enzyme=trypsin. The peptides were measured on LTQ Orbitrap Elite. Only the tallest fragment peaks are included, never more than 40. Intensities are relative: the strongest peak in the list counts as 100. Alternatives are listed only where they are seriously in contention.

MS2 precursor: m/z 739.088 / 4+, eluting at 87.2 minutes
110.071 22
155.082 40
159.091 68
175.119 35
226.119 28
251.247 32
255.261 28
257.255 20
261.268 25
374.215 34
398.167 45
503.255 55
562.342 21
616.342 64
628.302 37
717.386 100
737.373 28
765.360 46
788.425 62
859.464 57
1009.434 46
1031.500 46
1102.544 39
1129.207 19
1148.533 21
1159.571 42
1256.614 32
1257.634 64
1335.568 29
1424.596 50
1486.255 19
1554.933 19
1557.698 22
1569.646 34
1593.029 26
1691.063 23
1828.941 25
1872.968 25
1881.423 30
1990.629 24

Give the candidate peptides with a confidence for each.
1. TDRTPGHEDATQDWSPGAGDAATLEAQR - 0.99

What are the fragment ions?
y6 717.39; imm(W) 159.09; y5 616.34; y7 788.43; y8 859.46; y4 503.26; b13 1424.60; y10 1031.50; b7 765.36; b9 1009.43; internal PGAGD 398.17; y12 1159.57; internal PG 155.08; y11 1102.54; b6 628.30; y1 175.12; y3 374.22; y13 1256.61; internal PGA 226.12; imm(H) 110.07